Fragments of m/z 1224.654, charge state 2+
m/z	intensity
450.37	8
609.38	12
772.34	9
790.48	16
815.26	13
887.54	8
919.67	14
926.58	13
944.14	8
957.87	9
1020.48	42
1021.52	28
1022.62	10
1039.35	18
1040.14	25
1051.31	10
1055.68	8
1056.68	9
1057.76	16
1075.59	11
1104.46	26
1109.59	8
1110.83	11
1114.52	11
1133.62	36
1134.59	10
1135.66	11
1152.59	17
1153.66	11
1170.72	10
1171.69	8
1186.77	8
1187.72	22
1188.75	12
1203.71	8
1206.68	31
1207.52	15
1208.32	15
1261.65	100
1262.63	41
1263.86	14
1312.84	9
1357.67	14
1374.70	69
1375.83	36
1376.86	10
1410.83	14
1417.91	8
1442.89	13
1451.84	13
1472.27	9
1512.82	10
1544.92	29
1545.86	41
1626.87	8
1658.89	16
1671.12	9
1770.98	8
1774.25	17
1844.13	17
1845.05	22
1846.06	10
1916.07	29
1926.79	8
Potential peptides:
  IGTVYAGQNGIIGALTENLIDTSK | very strong
Formula: C107H178N28O37
Explained intensity: 53%
Bond coverage: 8 of 23
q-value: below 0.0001
Precursor neutral mass: 2447.293 Da
Order not shown by the fragments: I1-A6, G7-N9, G10-I11, G13-A14, E17-I20, D21-K24
Marked peaks: 450.37: y4, 772.34: b8-H2O or y7-H2O, 790.48: y7 or b8, 887.54: b9-NH3, 919.67: y8, 1020.48: y9, 1021.52: y9 M+1, 1056.68: b11-H2O, 1133.62: y10, 1134.59: y10 M+1, 1170.72: b12-NH3, 1171.69: b12-NH3 M+1, 1187.72: b12, 1188.75: b12 M+1, 1261.65: y12, 1262.63: y12 M+1, 1357.67: y13-NH3, 1374.70: y13, 1375.83: y13 M+1, 1410.83: b15-H2O, 1512.82: b16-NH3, 1544.92: y15, 1658.89: y16 or b17, 1844.13: y18, 1845.05: y18 M+1

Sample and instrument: Organisms in this study: Bathymodiolus thermophilus and Bathymodiolus azoricus. Recorded for this sample: material: gill tissue. The protease used was trypsin. Fragments were measured at unit resolution, so match them within 0.5 m/z.